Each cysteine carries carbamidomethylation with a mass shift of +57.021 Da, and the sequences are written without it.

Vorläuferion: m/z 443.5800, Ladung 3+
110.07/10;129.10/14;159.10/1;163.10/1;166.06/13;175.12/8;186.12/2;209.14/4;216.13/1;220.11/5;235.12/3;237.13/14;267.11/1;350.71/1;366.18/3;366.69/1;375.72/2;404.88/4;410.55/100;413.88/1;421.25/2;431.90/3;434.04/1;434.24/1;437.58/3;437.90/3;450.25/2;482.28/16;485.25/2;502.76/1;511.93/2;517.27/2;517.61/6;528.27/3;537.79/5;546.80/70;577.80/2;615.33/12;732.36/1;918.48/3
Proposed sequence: VHEGRPHILDR [90%]
Chemical formula: C57H93N21O16; Calculated mass: 1327.7109 Da; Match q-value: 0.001; Measured neutral mass: 1327.718 Da; Order taken from the database: G4-R5, P6-D10
Fragment annotation: 175.12 is y1, 375.72 is y6^2+, 482.28 is y8^2+, 546.80 is y9^2+, 615.33 is y10^2+, 410.55 is y10^3+, 237.13 is b2, 366.18 is b3, 577.80 is b10^2+, 537.79 is y9-H2O^2+, 209.14 is a2, 437.58 is prec-H2O^3+, 437.90 is prec-NH3^3+, 235.12 is int PH, 267.11 is int HE, 110.07 is imm H

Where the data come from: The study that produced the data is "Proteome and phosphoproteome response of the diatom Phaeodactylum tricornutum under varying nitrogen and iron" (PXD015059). Recorded for this sample: organism: Phaeodactylum tricornutum; material: cells. Proteins were subjected to digestion with trypsin. MS/MS acquired on LTQ Orbitrap Velos.